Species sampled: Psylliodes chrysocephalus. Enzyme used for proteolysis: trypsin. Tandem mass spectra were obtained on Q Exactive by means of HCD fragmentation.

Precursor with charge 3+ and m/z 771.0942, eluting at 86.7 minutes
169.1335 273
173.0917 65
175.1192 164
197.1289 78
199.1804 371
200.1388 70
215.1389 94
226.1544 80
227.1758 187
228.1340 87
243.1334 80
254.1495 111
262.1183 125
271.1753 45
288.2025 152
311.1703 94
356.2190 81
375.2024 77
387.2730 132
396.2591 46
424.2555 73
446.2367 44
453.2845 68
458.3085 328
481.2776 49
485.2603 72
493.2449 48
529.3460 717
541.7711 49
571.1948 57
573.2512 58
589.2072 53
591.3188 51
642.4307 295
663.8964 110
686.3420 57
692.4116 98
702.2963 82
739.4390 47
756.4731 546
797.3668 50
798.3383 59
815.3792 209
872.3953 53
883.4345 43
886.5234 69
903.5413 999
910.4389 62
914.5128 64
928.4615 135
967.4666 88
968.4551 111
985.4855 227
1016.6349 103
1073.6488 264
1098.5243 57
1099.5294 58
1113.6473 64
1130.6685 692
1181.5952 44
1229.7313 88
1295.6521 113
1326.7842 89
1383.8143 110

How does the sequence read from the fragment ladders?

The neutral mass is 2310.261 Da for the 3+ precursor at m/z 771.0942.

y ions in order from the C-terminus, measured from water plus a proton (19.018):
y1 175.1192: +156.1014 = R
y2 288.2025: +113.0833 = L/I
y3 387.2730: +99.0705 = V
y4 458.3085: +71.0355 = A
y5 529.3460: +71.0375 = A
y6 642.4307: +113.0847 = L/I
y7 756.4731: +114.0424 = N
y8 903.5413: +147.0682 = F
y9 1016.6349: +113.0936 = L/I
y10 1073.6488: +57.0139 = G
y11 1130.6685: +57.0197 = G
y12 1229.7313: +99.0628 = V
y13 1326.7842: +97.0529 = P
y14 1383.8143: +57.0301 = G
Whole peptide (MH+) minus the last y ion: 927.45 = a gap, not read here

b-ion series, N-terminus onward, starting at 1.007 (a proton):
b2 227.1758: +226.1685 = a gap consistent with L/I + L/I
b3 356.2190: +129.0432 = E
b4 485.2603: +129.0413 = E
b6 686.3420: +201.0817 = possibly N + S (order not shown)
b7 815.3792: +129.0372 = E
b8 928.4615: +113.0823 = L/I
b9 985.4855: +57.0240 = G
b11 1181.5952: +196.1097 = possibly P + V (order not shown)
b 1295.6521: +114.0569 = a gap consistent with N, or G + G

So far the sequence reads <226.1685>EE<201.0817>ELGPVGGLFNLAAVLR, with masses in place of the unread parts. L = Leu or Ile.

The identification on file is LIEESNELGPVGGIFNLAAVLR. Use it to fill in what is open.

Gap 226.1685 -> LI (226.168)
Gap 201.0817 -> SN (201.075)
The peptide's calculated mass is 2310.258 Da.

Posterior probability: 99%
Interpreted peaks: 175.1192 y1, 288.2025 y2, 387.2730 y3, 458.3085 y4, 529.3460 y5, 642.4307 y6, 756.4731 y7, 903.5413 y8, 1016.6349 y9, 1073.6488 y10, 1130.6685 y11, 1229.7313 y12, 1326.7842 y13, 663.8964 y13^2, 1383.8143 y14, 692.4116 y14^2, 227.1758 b2, 356.2190 b3, 485.2603 b4, 686.3420 b6, 815.3792 b7, 928.4615 b8, 985.4855 b9, 1181.5952 b11, 1295.6521 b13, 271.1753 y2-NH3, 739.4390 y7-NH3, 886.5234 y8-NH3, 1113.6473 y11-NH3, 797.3668 b7-H2O, 967.4666 b9-H2O, 968.4551 b9-NH3, 199.1804 a2, 169.1335 internal PV-CO, 197.1289 internal PV, 200.1388 internal NL-CO, 215.1389 internal IE-CO, 228.1340 internal NL, 243.1334 internal IE, 254.1495 internal GPV, 262.1183 internal FN, 311.1703 internal GPVG, 375.2024 internal IFN, 424.2555 internal PVGGI